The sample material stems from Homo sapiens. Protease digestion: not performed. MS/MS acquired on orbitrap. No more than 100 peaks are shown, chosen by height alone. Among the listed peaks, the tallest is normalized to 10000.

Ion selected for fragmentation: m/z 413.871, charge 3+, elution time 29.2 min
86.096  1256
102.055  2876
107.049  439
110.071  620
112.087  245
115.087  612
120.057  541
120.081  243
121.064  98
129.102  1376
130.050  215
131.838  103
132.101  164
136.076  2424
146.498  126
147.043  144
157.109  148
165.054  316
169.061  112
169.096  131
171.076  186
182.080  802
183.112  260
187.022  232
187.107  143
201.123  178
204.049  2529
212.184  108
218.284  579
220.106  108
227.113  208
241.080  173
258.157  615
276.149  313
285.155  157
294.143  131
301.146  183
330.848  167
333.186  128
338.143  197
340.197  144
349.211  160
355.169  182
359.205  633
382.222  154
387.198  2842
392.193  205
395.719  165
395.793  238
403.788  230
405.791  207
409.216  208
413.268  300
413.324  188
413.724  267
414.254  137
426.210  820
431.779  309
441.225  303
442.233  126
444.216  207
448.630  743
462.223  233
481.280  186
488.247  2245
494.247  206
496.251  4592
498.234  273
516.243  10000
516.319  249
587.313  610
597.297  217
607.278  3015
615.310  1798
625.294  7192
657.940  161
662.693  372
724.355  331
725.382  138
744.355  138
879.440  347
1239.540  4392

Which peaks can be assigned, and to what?
182.080 -> y(1) +Y | 409.216 -> y(3) +RA | 496.251 -> y(4) +S | 625.294 -> y(5) +E | 724.355 -> y(6) +V | 258.157 -> b(2) +RT | 387.198 -> b(3) +E | 516.243 -> b(4) +E | 615.310 -> b(5) +V | 744.355 -> b(6) +E | 494.247 -> b(8) 2+ +SR | 392.193 -> y(3)-NH3 | 607.278 -> y(5)-H2O | 498.234 -> b(4)-H2O | 597.297 -> b(5)-H2O | 359.205 -> a(3) | 488.247 -> a(4) | 587.313 -> a(5) | 102.055 -> imm. E | 112.087 -> imm. R-NH3 | 136.076 -> imm. Y

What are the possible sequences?
RTEEVESRAY
Match probability: 0.99
Alternative assignments: -

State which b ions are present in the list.
b2, b3, b4, b5, b6 and b8.

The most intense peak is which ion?
Ion: b(4). m/z: 516.243. Corresponds to the first 4 residues (RTEE), charge 1+.